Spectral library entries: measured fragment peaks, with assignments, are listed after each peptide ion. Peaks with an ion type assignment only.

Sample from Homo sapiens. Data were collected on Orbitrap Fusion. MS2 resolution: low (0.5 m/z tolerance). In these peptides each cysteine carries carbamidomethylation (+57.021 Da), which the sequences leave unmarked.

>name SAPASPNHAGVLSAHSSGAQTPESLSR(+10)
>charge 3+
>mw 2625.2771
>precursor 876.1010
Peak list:
185.1=0.42 (y1)
256.0=0.47 (b3)
272.1=0.69 (y2)
684.1=0.40 (y13(2+))
698.3=0.44 (y6)
738.5=0.27 (y22(3+))
744.4=0.26 (b8-H2O)
762.4=0.43 (b8)
767.7=0.38 (y23(3+))
799.4=0.27 (y7)
823.5=1.00 (y25(3+))
841.4=0.25 (b19-H2O(2+) or y26-H2O(3+))
927.5=0.31 (y8)
998.5=0.26 (y9)
1001.6=0.36 (y20(2+))
1055.5=0.38 (y10)
1102.4=0.34 (b12)
1142.5=0.70 (y11)
1143.6=0.38 (y11 isotope)
1150.7=0.38 (y23(2+))
1186.2=0.26 (y24(2+))
1229.5=0.73 (y12)
1230.5=0.58 (y12 isotope)
1234.7=0.33 (y25(2+))
$$$$
Probability correct: 99%